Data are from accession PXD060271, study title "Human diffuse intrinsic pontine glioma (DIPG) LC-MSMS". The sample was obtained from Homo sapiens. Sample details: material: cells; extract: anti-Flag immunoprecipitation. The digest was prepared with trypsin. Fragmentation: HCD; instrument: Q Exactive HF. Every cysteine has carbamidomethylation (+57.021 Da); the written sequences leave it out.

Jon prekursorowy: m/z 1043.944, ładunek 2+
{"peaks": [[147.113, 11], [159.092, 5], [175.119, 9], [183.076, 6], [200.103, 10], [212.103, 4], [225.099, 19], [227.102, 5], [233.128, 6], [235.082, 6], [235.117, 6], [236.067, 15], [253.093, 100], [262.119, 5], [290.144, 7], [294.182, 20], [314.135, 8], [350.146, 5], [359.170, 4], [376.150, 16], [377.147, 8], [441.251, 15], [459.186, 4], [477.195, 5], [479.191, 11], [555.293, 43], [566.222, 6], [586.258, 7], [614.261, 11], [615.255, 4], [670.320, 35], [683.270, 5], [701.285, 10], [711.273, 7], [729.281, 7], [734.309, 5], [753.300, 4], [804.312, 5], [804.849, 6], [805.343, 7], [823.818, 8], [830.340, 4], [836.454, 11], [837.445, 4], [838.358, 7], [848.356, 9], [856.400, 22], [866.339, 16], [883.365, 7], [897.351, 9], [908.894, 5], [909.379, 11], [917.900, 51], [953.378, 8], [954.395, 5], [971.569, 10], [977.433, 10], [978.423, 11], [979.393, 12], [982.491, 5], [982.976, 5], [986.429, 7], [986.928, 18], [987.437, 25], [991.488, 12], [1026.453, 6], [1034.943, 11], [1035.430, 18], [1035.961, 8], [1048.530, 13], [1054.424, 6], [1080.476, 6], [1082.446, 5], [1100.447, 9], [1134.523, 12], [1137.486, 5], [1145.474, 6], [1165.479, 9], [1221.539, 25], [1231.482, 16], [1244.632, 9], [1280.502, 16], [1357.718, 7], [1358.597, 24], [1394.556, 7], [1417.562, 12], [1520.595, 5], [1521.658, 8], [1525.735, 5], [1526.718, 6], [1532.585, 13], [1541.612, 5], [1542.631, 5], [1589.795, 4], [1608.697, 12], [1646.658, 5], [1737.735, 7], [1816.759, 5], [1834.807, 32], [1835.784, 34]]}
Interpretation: DHPESYHSFMWN(deam)NFFK
Reliability: 0.98
Other contenders: n/a
Formula: C98H123N23O27S
Intensity explained: 65%
Bonds covered: 15 of 15
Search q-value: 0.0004
Source protein: Glucosamine-6-phosphate deaminase 1 (GNPDA1, P46926)
Residues: 80-95
Species: Homo sapiens
Peak identities:
  147.113 y1
  294.182 y2
  441.251 y3
  555.293 y4
  670.320 y5
  856.400 y6
  987.437 y7
  1134.523 y8
  1221.539 y9
  1358.597 y10
  1521.658 y11
  1608.697 y12
  804.849 y12²⁺
  1737.735 y13
  1834.807 y14
  917.900 y14²⁺
  986.429 y15²⁺
  253.093 b2
  350.146 b3
  479.191 b4
  566.222 b5
  729.281 b6
  866.339 b7
  953.378 b8
  477.195 b8²⁺
  1100.447 b9
  1231.482 b10
  1417.562 b11
  1532.585 b12
  1646.658 b13
  823.818 b13²⁺
  897.351 b14²⁺
  1816.759 y14-H2O
  908.894 y14-H2O²⁺
  909.379 y14-NH3²⁺
  977.433 y15-H2O²⁺
  235.082 b2-H2O
  711.273 b6-H2O
  1082.446 b9-H2O
  225.099 a2
  701.285 a6
  1034.943 p-H2O²⁺
  1035.430 p-NH3²⁺
  227.102 internal-PE
  235.117 internal-HP
  262.119 internal-NF
  314.135 internal-PES
  377.147 internal-N(deam)NF
  614.261 internal-PESYH
  159.092 Imm-W
  805.343 y12²⁺ 13C